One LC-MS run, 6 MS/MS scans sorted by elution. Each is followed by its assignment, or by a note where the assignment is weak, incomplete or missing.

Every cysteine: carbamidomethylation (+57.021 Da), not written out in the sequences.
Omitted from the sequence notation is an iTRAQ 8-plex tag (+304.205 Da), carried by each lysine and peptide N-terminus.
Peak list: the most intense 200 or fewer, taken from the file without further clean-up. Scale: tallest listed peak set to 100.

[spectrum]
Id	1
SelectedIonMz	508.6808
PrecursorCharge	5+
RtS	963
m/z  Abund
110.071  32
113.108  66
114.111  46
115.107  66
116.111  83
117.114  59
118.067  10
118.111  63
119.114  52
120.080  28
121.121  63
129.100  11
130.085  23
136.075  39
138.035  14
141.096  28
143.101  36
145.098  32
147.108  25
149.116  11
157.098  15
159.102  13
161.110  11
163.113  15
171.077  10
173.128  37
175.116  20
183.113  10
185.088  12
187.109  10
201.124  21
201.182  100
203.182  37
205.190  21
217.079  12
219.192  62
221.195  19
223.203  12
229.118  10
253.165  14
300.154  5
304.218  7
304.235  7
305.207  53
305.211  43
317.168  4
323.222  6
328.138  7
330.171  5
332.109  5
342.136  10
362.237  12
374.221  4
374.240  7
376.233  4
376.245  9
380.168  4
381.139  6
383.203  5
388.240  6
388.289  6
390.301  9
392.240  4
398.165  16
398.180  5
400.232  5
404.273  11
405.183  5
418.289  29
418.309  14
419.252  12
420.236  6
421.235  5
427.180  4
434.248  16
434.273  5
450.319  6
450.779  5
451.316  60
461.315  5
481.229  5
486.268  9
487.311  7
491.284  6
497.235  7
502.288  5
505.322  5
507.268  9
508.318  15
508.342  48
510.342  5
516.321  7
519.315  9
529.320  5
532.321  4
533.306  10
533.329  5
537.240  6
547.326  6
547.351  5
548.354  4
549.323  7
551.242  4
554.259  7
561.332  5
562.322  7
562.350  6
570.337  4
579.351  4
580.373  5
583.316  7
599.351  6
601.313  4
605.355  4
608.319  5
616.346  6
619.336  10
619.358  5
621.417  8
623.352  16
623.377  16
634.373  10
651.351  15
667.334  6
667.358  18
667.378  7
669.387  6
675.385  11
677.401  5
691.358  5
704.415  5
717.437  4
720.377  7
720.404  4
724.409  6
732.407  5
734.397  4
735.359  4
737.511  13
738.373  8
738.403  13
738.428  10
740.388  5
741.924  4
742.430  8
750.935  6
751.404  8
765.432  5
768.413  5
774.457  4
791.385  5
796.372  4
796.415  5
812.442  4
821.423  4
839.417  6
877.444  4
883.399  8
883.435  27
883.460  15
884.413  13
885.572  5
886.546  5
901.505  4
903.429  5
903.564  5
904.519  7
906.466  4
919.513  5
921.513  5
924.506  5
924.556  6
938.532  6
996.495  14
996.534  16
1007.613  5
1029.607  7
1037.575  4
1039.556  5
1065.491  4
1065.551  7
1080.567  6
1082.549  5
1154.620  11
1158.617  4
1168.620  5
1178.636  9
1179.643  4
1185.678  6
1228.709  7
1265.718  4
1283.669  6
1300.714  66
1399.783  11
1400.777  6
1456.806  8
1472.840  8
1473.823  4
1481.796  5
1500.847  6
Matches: {"ISEIRPGQDVTVTTDN[Deamidated]GK": "35%", "another sequence or form": "65%"}
Peaks accounted for: reporter ion 113.11, reporter ion 114.11, reporter ion 115.11, reporter ion 116.11, reporter ion 117.11, reporter ion 118.11, reporter ion 119.11, reporter ion 121.12, tag ion 305.21, a1 390.30, b1 418.29, y1 451.32, b2-H2O 487.31, b2 505.32, b7²⁺ 529.32, y3-H2O 605.36, y3 623.38, b3 634.37, y4-H2O 720.38, y4 738.40, b11-H2O²⁺ 741.92, b11²⁺ 750.94, y5-H2O 821.42, b5-NH3 886.55, b14²⁺ 901.51, b5 903.56, y7 1039.56, b8 1185.68, b9-NH3 1283.67, b9 1300.71, b10 1399.78, b10 isotope 1400.78, a11 1472.84, b11 1500.85

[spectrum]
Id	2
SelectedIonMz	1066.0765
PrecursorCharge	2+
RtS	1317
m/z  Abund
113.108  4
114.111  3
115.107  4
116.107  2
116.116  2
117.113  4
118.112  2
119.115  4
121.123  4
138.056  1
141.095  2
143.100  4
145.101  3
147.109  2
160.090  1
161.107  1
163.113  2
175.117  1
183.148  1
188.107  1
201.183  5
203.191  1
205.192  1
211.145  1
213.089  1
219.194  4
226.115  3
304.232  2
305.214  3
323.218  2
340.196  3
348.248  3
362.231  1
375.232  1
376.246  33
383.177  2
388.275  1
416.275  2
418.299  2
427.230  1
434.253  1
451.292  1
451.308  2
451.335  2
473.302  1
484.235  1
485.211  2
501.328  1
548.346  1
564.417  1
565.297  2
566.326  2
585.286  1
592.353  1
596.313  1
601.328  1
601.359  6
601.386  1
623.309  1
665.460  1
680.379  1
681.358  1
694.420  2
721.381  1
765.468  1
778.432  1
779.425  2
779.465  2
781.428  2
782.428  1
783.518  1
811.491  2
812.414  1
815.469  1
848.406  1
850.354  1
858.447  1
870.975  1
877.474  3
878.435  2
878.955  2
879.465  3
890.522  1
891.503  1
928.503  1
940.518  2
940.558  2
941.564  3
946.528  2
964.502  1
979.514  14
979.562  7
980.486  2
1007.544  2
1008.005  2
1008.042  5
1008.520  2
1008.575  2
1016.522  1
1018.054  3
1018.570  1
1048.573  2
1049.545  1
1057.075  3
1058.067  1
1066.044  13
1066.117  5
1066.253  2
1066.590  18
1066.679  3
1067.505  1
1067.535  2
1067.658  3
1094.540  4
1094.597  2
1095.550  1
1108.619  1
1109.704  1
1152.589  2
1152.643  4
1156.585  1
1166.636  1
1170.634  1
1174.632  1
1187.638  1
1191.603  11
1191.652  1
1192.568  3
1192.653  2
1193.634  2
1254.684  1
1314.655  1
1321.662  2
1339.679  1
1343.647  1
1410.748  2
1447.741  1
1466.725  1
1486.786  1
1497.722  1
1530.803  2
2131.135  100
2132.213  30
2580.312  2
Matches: {"APQPIEPN[Deamidated]AEVTYAGLR": "98%"}
Precursor mass error: +5.7 ppm
Explained intensity: 47%
Order taken from the database: P4-I5, A9-E10, T12-L16
Peaks accounted for: reporter ion 113.11, reporter ion 114.11, reporter ion 115.11, reporter ion 116.11, reporter ion 116.12, reporter ion 117.11, reporter ion 118.11, reporter ion 119.12, y1 175.12, tag ion 305.21, a1 348.25, b1 376.25, b2 473.30, internal PQPIE 565.30, y11²⁺ 596.31, b3 601.36, y6 680.38, y7 779.43, b5 811.49, y16²⁺ 878.44, b6 940.56, y9 979.51, precursor-H2O²⁺ 1057.08, y10 1094.54, y10 isotope 1095.55, b8 1152.64, y11 1191.60, y14 1530.80, precursor 2131.14

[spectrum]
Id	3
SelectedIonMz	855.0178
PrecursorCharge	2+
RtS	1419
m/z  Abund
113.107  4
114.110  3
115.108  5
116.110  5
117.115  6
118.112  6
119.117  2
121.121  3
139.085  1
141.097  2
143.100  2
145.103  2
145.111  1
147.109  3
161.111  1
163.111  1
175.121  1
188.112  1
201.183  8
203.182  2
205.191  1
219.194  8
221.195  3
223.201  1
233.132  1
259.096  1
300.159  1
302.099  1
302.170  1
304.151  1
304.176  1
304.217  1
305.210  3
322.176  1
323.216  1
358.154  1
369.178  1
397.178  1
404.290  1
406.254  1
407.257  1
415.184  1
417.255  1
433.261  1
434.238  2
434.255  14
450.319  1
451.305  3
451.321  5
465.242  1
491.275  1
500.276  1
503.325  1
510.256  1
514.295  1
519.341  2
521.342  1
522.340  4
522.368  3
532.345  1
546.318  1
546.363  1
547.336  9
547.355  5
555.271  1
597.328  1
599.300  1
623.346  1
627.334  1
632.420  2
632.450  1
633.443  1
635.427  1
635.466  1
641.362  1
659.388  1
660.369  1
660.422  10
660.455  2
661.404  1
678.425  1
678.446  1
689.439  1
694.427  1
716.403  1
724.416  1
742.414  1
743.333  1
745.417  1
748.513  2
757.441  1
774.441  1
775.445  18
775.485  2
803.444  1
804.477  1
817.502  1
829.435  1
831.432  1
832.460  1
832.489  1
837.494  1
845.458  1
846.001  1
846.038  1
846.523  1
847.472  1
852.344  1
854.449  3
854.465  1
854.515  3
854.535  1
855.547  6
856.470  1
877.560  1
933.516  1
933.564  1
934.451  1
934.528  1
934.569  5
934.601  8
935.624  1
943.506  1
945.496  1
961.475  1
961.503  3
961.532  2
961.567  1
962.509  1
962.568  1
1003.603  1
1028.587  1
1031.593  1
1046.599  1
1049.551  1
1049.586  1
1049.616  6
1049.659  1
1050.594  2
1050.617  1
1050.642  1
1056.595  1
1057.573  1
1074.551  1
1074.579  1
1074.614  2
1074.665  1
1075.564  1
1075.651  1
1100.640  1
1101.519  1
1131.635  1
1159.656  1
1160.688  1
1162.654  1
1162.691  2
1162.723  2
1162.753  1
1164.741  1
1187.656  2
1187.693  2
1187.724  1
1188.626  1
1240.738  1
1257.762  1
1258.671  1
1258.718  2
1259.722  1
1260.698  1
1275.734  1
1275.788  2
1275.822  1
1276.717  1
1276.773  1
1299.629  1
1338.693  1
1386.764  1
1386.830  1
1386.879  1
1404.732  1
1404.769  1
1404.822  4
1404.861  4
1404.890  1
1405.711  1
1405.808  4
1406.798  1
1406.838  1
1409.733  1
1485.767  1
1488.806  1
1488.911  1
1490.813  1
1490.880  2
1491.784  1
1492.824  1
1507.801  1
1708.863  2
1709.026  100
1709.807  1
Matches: {"ELLN[Deamidated]GELIAK": "99%"}
Precursor mass error: -1.3 ppm
Explained intensity: 58%
Order taken from the database: none
Peaks accounted for: reporter ion 113.11, reporter ion 114.11, reporter ion 115.11, reporter ion 116.11, reporter ion 117.12, reporter ion 118.11, reporter ion 119.12, reporter ion 121.12, internal N[Deamidated]GE 302.10, tag ion 305.21, a1 406.25, internal LN[Deamidated]GE 415.18, b1 434.26, y1 451.32, a2 519.34, b2 547.34, a3 632.42, y3 635.43, b3 660.42, y4 748.51, b4-H2O 757.44, b4 775.45, a5 804.48, b5 832.46, precursor-H2O²⁺ 846.00, y5 877.56, a6 933.52, y6 934.60, b6-H2O 943.51, b6 961.50, b6 isotope 962.51, y7-H2O 1031.59, a7 1046.60, y7 1049.62, y7 isotope 1050.62, b7-H2O 1056.60, b7-NH3 1057.57, b7 1074.61, y8 1162.69, b8 1187.69, y9-H2O 1257.76, b9 1258.72, b9 isotope 1259.72, y9 1275.79, precursor 1709.03

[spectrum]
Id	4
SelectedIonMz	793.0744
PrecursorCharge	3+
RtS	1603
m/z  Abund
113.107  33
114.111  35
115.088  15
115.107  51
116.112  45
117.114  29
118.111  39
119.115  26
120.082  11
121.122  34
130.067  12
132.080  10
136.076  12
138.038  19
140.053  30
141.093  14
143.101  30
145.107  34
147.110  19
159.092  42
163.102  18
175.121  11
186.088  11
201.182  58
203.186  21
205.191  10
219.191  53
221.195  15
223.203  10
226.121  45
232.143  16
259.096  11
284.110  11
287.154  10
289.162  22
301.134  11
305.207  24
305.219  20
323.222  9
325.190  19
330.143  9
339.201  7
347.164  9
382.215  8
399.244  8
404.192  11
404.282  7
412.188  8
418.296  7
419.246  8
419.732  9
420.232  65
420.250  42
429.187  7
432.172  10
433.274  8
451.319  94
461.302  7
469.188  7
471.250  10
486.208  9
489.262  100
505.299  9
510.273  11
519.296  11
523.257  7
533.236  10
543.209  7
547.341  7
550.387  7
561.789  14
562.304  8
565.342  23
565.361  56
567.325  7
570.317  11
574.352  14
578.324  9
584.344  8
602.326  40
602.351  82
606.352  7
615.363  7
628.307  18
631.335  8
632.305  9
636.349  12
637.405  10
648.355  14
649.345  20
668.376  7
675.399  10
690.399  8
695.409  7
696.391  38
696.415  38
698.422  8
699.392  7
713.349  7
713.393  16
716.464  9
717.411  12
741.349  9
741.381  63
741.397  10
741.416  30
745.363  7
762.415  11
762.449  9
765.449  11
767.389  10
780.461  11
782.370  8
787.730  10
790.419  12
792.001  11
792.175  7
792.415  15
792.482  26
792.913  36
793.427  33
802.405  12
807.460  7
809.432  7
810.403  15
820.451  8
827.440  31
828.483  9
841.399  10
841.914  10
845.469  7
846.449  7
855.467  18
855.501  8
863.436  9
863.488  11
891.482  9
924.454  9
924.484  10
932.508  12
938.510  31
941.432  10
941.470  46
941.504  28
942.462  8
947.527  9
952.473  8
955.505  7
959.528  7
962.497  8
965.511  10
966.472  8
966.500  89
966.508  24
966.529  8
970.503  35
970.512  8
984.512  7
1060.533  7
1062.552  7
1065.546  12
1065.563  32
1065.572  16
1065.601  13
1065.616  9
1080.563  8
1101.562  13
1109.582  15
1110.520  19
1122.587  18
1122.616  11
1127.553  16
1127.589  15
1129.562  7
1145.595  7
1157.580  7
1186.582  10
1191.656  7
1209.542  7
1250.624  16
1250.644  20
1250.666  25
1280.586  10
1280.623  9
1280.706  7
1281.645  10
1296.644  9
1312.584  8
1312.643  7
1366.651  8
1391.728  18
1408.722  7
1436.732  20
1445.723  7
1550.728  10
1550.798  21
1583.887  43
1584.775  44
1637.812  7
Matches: {"DGTALTSQLSEPAGIVEGN[Deamidated]GR": "55%", "another sequence or form": "45%"}
Peaks accounted for: reporter ion 113.11, reporter ion 114.11, reporter ion 115.11, reporter ion 116.11, reporter ion 117.11, reporter ion 118.11, reporter ion 119.12, reporter ion 121.12, y1 175.12, y2 232.14, y3-NH3 330.14, y3 347.16, y4 404.19, b1 420.23, y5 533.24, b3 578.32, b4-H2O 631.34, y6 632.31, b4 649.35, b5 762.42, y8 802.41, b6-H2O 845.47, b6 863.49, b7-H2O 932.51, y10-H2O 952.47, y10 970.50, y12 1186.58, b9 1191.66, y13-H2O 1281.65

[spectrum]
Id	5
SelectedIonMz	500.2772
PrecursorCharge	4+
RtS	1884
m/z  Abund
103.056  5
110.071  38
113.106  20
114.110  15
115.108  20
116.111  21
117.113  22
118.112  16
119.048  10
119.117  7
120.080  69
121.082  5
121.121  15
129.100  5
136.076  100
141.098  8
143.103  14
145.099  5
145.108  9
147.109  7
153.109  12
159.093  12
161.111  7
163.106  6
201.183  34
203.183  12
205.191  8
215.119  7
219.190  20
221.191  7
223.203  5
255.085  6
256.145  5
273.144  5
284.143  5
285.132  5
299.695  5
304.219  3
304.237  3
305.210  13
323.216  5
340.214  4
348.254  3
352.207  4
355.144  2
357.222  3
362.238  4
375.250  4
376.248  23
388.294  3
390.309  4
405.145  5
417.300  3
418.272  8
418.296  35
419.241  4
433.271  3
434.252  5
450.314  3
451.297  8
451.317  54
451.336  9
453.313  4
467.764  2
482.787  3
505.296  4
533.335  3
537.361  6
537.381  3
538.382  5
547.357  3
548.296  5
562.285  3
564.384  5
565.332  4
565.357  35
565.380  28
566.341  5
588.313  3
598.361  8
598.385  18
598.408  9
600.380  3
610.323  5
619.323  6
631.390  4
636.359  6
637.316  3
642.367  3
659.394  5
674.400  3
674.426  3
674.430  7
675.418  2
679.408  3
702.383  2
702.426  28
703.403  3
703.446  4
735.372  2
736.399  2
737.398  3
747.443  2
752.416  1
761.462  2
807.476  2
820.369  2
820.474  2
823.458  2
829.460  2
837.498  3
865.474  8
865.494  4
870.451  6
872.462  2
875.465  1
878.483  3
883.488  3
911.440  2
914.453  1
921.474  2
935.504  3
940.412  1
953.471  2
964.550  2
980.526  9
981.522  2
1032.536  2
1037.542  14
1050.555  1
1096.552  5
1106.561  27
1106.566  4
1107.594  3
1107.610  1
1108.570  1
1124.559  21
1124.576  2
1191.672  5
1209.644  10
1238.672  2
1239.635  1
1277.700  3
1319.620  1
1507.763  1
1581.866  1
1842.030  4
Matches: {"IFHYN[Deamidated]GSLYFK": "98%"}
Precursor mass error: -3.8 ppm
Explained intensity: 48%
Order taken from the database: none
Peaks accounted for: immonium H 110.07, reporter ion 113.11, reporter ion 114.11, reporter ion 115.11, reporter ion 116.11, reporter ion 117.11, reporter ion 118.11, reporter ion 119.12, reporter ion 121.12, immonium Y 136.08, internal FH 285.13, y2²⁺ 299.70, tag ion 305.21, a1 390.31, b1 418.30, y1 451.32, a2 537.36, b2-H2O 547.36, b2 565.36, y2 598.39, b8-H2O²⁺ 610.32, b8²⁺ 619.32, a3 674.43, b3 702.43, y3 761.46, b4 865.49, b5 980.53, b5 isotope 981.52, b6 1037.54, b7-H2O 1106.56, b7 1124.56

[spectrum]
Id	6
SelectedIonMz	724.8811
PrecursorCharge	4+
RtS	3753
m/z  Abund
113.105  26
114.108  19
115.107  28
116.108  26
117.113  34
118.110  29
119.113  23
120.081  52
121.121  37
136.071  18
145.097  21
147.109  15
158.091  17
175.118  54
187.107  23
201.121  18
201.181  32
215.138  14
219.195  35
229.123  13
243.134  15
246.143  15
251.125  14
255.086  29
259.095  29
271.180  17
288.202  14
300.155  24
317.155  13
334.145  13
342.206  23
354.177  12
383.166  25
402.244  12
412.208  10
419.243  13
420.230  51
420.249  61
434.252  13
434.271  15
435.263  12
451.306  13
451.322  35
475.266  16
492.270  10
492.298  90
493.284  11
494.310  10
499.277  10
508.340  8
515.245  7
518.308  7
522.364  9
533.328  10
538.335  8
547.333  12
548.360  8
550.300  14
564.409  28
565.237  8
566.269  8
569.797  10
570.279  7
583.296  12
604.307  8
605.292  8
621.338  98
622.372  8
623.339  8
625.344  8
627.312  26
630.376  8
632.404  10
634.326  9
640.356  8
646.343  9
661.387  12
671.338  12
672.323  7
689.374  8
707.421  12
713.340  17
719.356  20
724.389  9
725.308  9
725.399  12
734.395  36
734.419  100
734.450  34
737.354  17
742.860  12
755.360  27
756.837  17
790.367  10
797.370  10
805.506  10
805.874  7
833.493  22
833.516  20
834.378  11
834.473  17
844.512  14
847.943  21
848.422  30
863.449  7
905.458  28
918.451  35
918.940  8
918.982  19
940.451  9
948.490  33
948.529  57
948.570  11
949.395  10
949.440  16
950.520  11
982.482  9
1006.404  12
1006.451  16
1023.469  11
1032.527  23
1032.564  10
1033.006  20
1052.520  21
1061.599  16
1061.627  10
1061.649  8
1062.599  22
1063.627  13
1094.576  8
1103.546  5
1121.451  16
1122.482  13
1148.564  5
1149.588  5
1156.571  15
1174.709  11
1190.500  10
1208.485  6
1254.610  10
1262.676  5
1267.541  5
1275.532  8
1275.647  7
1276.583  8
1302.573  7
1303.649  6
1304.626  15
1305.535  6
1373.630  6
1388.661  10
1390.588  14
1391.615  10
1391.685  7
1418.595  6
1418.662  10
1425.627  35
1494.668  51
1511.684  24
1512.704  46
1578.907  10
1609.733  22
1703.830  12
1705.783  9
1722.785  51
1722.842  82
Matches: {"N[Deamidated]GYDLNRN[Deamidated]GDSPLLLDVLEGFLR": "95%"}
Precursor mass error: +1.1 ppm
Explained intensity: 43%
Order taken from the database: G2-D4, L5-N6, G9-D10, G20-F21
Peaks accounted for: reporter ion 113.11, reporter ion 114.11, reporter ion 115.11, reporter ion 116.11, reporter ion 117.11, reporter ion 118.11, reporter ion 119.11, reporter ion 121.12, y1-NH3 158.09, y1 175.12, y2-NH3 271.18, y2 288.20, internal LEG 300.16, internal EGF 334.15, internal LLD 342.21, b1 420.25, y4-NH3 475.27, y4 492.30, b7²⁺ 569.80, y5-NH3 604.31, y5 621.34, b8²⁺ 627.31, b10²⁺ 713.34, y6 734.42, b4-H2O 737.35, b4 755.36, b11²⁺ 756.84, y7 833.49, b14²⁺ 918.45, y8 948.53, b6 982.48, b16²⁺ 1032.53, y9 1061.60, y19-H2O²⁺ 1062.60, y10 1174.71, b10 1425.63, b11-H2O 1494.67, b11 1512.70, b12 1609.73, b13-NH3 1705.78, b13 1722.84

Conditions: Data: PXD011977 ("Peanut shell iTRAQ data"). This one is from Arachis hypogaea. Sample conditions: run type: fraction series; material: shell; extract: high-pH reversed-phase peptide fraction; itraq channels: mixed treatment conditions. The proteins had been digested by trypsin. The peptides were measured on TripleTOF 5600.